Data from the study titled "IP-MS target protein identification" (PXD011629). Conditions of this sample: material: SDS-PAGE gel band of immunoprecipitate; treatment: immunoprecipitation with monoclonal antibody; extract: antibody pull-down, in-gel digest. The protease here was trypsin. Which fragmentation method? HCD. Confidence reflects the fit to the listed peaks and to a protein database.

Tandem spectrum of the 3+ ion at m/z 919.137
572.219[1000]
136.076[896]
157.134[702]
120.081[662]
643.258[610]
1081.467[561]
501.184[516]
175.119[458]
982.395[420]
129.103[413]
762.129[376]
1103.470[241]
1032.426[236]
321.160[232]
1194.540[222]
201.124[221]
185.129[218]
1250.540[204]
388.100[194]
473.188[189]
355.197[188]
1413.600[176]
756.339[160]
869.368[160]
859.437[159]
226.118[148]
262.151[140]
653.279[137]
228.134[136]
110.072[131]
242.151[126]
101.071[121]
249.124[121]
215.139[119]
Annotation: {"175.119": "y(1)", "262.151": "y(2)", "869.368": "y(7)", "1032.426": "y(8)", "1103.470": "y(9)", "1250.540": "y(10)", "1413.600": "y(11)", "185.129": "b(2)", "355.197": "b(4)-H2O", "157.134": "a(2)", "201.124": "internal-IS", "215.139": "internal-TL", "120.081": "F immonium", "136.076": "Y immonium"}
Peptide: AISTLLKKNM[Oxidation]LLYFAYADYEESR [0.90]
Mods: oxidation on M10 | Formula: C126H195N29O38S | Intensity explained: 44% | Bonds covered: 8 of 22 | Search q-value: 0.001 | From protein: Cleavage stimulation factor subunit 3 (CSTF3, Q12996) | Location: 331-353